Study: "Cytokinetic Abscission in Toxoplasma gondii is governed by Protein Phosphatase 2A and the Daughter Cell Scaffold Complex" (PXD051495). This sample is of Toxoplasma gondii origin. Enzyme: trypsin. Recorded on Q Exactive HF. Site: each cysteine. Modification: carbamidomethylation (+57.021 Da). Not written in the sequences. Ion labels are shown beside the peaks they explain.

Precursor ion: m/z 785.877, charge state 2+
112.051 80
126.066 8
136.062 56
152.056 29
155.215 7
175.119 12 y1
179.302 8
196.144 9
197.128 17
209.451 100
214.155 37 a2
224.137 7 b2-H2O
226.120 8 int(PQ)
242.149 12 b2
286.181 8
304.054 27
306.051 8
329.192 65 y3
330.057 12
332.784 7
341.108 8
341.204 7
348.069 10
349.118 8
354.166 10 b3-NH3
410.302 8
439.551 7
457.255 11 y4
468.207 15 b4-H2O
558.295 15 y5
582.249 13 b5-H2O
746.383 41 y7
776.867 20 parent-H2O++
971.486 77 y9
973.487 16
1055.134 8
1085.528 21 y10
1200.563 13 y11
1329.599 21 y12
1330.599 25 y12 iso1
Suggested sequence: QIEDNPQSTTQPGR
Reliability: 99%
Formula: C63H103N21O26 | Theoretical neutral mass: 1569.7383 Da | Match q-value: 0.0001 | Neutral mass: 1569.739 Da